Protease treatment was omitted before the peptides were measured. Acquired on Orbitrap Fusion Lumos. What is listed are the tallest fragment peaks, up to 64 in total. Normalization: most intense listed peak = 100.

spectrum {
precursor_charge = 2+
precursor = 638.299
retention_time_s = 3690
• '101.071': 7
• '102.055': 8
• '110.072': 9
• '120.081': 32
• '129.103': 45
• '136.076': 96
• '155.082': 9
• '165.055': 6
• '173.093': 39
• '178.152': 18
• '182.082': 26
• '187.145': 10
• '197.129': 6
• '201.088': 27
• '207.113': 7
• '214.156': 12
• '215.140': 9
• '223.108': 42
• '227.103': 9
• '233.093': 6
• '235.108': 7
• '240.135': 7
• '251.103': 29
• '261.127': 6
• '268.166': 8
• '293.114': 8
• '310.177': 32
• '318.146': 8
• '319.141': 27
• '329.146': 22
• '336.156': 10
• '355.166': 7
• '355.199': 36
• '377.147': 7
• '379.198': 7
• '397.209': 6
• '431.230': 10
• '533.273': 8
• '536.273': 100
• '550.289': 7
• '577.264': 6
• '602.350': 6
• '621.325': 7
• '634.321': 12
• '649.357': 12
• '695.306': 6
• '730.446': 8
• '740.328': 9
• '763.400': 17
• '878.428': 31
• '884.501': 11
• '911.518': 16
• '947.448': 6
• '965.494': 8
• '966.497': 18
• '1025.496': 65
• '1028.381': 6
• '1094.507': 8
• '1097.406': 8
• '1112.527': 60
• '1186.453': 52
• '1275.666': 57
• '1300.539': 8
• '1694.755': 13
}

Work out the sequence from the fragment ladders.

Since the precursor at m/z 638.299 has charge 2+, its neutral mass is 1274.583 Da.

y series from the C-terminal end, starting value H2O + H+ (19.018):
y1 182.082: +163.064 = Y
y2 310.177: +128.095 = K
y4 536.273: +226.096 = possibly E + P (order not shown)
y5 649.357: +113.084 = L/I
y6 763.400: +114.043 = N
y7 878.428: +115.028 = D
y8 1025.496: +147.068 = F
y9 1112.527: +87.031 = S
Subtracting the last y ion from MH+: 163.06 = Y

Reading the b ions from the N-terminus, with a proton (1.007) as the start:
b2 251.103: +250.096 = possibly C + F, or S + Y (order not shown)
b ion 740.328: +489.225 = a gap of unknown composition

These steps get as far as YSFDNL[226.096 Da]KY, leaving the gaps open. Any L could be I.

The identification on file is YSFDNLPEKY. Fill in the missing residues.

- PE: calculated 226.095, observed 226.096
The whole peptide comes to 1274.582 Da, against 1274.583 measured.

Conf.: 99%
Fragment ions:
mz,ion
102.055,immonium E
120.081,immonium F
136.076,immonium Y
182.082,y1
207.113,SF-CO internal
223.108,a2
227.103,PE internal
233.093,b2-H2O
235.108,SF internal
251.103,b2
310.177,y2
355.199,PEK internal
377.147,FDN internal
536.273,y4
649.357,y5
740.328,b6
763.400,y6
878.428,y7
1025.496,y8
1112.527,y9